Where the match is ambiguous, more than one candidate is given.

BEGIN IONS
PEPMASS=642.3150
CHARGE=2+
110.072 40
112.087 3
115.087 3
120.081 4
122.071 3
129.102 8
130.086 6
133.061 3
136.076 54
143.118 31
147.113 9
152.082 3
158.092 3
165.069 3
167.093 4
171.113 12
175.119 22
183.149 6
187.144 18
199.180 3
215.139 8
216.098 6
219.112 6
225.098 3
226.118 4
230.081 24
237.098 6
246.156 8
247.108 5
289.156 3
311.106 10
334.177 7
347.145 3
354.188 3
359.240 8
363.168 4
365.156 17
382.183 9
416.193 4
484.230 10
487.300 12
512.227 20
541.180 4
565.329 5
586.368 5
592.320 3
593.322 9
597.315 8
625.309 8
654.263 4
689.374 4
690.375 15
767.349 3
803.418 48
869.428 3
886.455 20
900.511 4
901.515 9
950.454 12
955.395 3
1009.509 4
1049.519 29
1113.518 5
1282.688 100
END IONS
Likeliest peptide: AVYM[+15.9949]C[+57.0215]GVQLAR (prob. 0.99)
Chemical formula: C54H90N16O16S2 | Theoretical neutral mass: 1282.6162 Da | Error: -0.6 ppm | Cleavages seen: 8 of 10 | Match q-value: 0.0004
Ion assignments:
mz,ion
175.119,y1
246.156,y2
359.240,y3
487.300,y4
586.368,y5
803.418,y7
950.454,y8
1113.518,y9
171.113,b2
334.177,b3
158.092,y1-NH3
886.455,y8-CH4SO
1049.519,y9-CH4SO
143.118,a2
112.087,immonium R-NH3
136.076,immonium Y

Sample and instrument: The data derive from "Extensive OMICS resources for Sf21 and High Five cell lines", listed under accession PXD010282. The study covers Spodoptera frugiperda and Trichoplusia ni. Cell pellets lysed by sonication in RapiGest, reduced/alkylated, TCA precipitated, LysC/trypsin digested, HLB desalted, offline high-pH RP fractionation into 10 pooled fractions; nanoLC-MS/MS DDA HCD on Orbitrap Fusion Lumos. Sample conditions: strain: Sf21; material: cells; extract: tryptic peptides, high pH reversed-phase prefractionated; method: MaxQuant Andromeda peak list, HCD FTMS. Enzyme: trypsin. Where isotope peaks gave a fragment's charge, it was converted to its singly charged m/z.